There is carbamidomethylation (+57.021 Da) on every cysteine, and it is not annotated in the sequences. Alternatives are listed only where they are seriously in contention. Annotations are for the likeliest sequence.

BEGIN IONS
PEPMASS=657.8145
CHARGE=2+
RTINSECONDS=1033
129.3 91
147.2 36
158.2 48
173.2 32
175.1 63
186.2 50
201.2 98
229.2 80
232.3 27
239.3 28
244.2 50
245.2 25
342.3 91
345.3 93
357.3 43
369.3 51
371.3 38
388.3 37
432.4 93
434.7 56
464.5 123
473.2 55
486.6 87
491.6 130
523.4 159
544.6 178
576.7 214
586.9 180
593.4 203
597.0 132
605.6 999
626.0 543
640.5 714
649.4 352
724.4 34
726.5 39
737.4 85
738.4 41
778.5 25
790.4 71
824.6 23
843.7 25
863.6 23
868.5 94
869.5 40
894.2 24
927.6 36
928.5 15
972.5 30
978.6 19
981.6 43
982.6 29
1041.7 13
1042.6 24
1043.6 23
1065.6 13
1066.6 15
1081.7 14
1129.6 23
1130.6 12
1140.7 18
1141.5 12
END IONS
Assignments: {"175.1": "y1+", "345.3": "y3+", "790.4": "y7+", "927.6": "y8+", "464.5": "y8++", "1042.6": "y9+", "1129.6": "y10+", "186.2": "b2+", "388.3": "b4+", "724.4": "b7+", "371.3": "b4-NH3+", "928.5": "y8+ 13C", "1130.6": "y10+ 13C"}
Possible identities:
- NASDHQAVM(ox)GLR (prob. 90%)
Elemental formula: C52H87N19O19S; Monoisotopic mass: 1313.6146 Da; Precursor error: -0.1 ppm; Matched intensity: 10%; Cleavages seen: 7 of 11; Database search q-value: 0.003; Residues whose order the peaks leave open: N1-A2, Q6-A7, V8-M9, G10-L11

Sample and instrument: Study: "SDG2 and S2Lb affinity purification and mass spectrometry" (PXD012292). Organism: Arabidopsis thaliana. The proteins were cleaved with trypsin. Instrument used: Orbitrap Fusion. The fragment scans are low resolution (about ±0.5 m/z).